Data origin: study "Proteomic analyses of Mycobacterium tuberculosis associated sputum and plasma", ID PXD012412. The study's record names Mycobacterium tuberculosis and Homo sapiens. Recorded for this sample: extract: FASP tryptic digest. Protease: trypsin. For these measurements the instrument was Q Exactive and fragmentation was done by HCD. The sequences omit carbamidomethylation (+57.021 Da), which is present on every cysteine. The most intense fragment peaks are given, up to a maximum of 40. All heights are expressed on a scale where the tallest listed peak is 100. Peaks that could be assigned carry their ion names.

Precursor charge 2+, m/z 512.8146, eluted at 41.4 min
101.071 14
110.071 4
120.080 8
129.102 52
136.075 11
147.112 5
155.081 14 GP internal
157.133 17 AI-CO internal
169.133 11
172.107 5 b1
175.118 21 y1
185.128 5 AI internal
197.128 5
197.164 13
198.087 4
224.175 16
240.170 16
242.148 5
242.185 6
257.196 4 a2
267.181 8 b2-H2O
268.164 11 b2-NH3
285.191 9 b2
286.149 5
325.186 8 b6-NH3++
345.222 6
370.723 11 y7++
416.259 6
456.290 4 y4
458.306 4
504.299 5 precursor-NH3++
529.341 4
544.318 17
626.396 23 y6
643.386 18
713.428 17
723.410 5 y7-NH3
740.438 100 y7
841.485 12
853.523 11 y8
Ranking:
* (carb)-KLNIGPAIR, 0.90
Modified residues: carbamylation on the N-terminus
Calculated monoisotopic mass: 1023.6189 Da
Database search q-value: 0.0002
Observed mass: 1023.615 Da